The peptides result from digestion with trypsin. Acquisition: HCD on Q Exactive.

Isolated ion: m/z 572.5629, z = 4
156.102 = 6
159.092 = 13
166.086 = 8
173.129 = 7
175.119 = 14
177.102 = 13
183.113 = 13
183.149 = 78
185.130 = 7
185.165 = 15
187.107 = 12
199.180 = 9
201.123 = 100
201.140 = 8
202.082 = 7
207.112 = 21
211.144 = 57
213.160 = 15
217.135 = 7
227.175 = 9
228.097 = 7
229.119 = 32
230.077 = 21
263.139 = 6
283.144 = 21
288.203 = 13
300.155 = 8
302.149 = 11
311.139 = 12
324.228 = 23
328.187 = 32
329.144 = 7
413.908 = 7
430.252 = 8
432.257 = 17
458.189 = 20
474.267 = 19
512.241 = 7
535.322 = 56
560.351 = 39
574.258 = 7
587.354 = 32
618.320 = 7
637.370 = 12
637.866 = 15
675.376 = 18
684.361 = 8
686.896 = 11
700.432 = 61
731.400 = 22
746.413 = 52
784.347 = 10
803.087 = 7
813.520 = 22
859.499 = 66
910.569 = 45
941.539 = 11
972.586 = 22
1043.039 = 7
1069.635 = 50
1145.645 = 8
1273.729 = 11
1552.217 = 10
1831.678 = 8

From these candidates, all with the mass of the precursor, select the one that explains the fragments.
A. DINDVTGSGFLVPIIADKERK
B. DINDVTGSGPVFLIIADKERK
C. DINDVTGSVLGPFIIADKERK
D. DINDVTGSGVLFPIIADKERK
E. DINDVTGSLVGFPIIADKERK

The answer is E, DINDVTGSLVGFPIIADKERK. Count the b and y ions that match: 11 for A, 9 for B, 11 for C, 11 for D and 14 for E.

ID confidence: 99%
Fragment ions: y3 432.257; y4 560.351; y5 675.376; y6 746.413; y7 859.499; y7^2+ 430.252; y8 972.586; y9 1069.635; y9^2+ 535.322; y11 1273.729; y11^2+ 637.370; y12^2+ 686.896; b2 229.119; b4 458.189; b8-H2O 784.347; a2 201.123; int. IAD 300.155; int. GFP 302.149; int. PII 324.228; int. NDV 329.144; y11^2+ isotope 637.866